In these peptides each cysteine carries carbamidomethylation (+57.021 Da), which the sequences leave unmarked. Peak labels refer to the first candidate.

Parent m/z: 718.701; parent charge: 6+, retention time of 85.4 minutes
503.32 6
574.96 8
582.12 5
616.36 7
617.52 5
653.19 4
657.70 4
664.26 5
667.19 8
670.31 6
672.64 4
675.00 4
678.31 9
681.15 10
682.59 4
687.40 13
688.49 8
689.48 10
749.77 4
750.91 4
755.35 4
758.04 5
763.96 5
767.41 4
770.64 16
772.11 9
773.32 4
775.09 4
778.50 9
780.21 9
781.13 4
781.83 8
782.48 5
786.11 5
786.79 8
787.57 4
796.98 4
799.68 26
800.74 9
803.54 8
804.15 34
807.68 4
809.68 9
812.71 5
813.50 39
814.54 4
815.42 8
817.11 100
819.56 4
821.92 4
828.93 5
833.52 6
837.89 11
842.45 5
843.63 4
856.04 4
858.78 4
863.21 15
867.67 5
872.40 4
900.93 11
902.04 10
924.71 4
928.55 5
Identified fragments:
y4 503.32
y5 616.36
y6 687.40
y14++ 780.21
b15++ 804.15
y9 928.55
Proposed sequence: DLSSGHLLHHTLGTHDFEYQM[Oxidation]EIAKKLTCAAVAIKRAE, 90%
Monoisotopic mass: 4306.1627 Da

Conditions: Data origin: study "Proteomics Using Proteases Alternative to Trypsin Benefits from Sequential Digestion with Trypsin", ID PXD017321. Sample organism: Schizosaccharomyces pombe OY26. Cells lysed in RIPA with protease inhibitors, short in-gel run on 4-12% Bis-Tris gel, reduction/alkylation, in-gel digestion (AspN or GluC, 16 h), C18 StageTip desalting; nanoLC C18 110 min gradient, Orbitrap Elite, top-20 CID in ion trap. Recorded for this sample: strain: oy26; material: whole cell lysate; extract: in-gel digest with AspN. The protein sample was treated with Asp-N for digestion. Instrument used: LTQ Orbitrap Elite. Fragmentation used: CID. Low-resolution MS/MS; allow 0.5 m/z on fragment masses.